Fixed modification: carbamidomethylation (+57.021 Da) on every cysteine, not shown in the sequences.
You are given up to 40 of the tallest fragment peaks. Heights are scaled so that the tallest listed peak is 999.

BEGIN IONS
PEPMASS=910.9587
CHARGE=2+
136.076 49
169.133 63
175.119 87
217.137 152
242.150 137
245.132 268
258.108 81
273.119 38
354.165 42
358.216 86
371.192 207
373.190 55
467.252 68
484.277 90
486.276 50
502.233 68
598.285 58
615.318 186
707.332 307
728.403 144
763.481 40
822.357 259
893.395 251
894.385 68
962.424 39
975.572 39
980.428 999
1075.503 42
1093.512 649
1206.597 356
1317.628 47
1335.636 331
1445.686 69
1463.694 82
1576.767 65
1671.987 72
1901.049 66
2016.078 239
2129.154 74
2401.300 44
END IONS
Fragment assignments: 175.119 y1 +R | 707.332 y7 | 822.357 y8 +D | 893.395 y9 +A | 980.428 y10 +S | 1093.512 y11 +L | 1206.597 y12 +L | 1335.636 y13 +E | 1463.694 y14 +Q | 245.132 b2 +LM | 358.216 b3 +L | 486.276 b4 +Q | 615.318 b5 +E | 728.403 b6 +L | 962.424 y10-H2O | 1075.503 y11-H2O | 1317.628 y13-H2O | 1445.686 y14-H2O | 598.285 b5-NH3 | 217.137 a2 | 242.150 internal LQ | 258.108 internal QE | 371.192 internal LQE | 373.190 internal MLQ | 484.277 internal LQEL | 502.233 internal MLQE
Likeliest peptide: LMLQELLSADGSSTAER, 99%
Formula: C75H129N21O29S | Precursor error: +2.3 ppm | Explained intensity: 84% | Bond coverage: 10 of 16 | Measured neutral mass: 1819.903 Da | Order not fixed by the main ion series: L1-M2, G11-E16

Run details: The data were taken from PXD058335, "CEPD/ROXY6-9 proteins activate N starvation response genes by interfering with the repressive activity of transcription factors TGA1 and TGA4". The sample was taken from Arabidopsis thaliana. Sample details: strain: Col-0; material: root; treatment: biotin 150 µM, 1 h; extract: streptavidin pull-down of biotinylated proteins. Proteins were subjected to digestion with trypsin. MS used: Q Exactive HF. Peaks come from MaxQuant's processed lists, in which most multiply charged fragments are given as 1+.